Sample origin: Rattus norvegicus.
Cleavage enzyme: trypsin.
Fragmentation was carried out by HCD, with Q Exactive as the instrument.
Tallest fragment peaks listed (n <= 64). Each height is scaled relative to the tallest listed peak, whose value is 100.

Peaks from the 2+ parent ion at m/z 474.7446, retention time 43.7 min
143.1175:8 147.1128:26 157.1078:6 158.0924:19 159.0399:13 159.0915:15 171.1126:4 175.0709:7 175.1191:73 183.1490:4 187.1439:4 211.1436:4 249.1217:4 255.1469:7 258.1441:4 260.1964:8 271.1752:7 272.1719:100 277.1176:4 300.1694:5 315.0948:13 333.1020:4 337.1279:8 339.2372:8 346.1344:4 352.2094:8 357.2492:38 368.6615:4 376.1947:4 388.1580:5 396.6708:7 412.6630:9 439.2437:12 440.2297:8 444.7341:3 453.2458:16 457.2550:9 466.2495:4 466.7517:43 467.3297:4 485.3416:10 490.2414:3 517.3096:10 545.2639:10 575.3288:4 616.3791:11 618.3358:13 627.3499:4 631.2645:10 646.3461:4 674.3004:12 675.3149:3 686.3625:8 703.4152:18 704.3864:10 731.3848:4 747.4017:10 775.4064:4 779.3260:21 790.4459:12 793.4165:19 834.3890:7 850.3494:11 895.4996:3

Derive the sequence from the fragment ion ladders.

The precursor is at m/z 474.7446, its charge is 2+, and its neutral mass is 947.475 Da.

y series from the C-terminal end, starting value H2O + H+ (19.018):
y1 147.1128: +128.0950 = K
y2 260.1964: +113.0836 = L/I
y3 357.2492: +97.0528 = P
y4 485.3416: +128.0924 = K
y5 616.3791: +131.0375 = M
y6 703.4152: +87.0361 = S
y7 790.4459: +87.0307 = S
Final y -> MH+: 158.04 = D with the terminal +43.01

b ions, from the N-terminus, starting at a proton (1.007):
b1 159.0399: +158.0326 = D with the terminal +43.01
b3 333.1020: +174.0621 = a mass that would fit A + C, or S + S

This spectrum was matched to [Carbamyl]-DSSMKPLK, which has a computed mass of 947.475 Da. The ladders do not distinguish L from I.

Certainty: 90%
Peak annotations:
ion	m/z
y1	147.1128
b1	159.0399
y2	260.1964
b3-H2O	315.0948
b3	333.1020
y3-H2O	339.2372
y6 2+	352.2094
y3	357.2492
y4-H2O	467.3297
y4	485.3416
y5	616.3791
y6	703.4152
y7	790.4459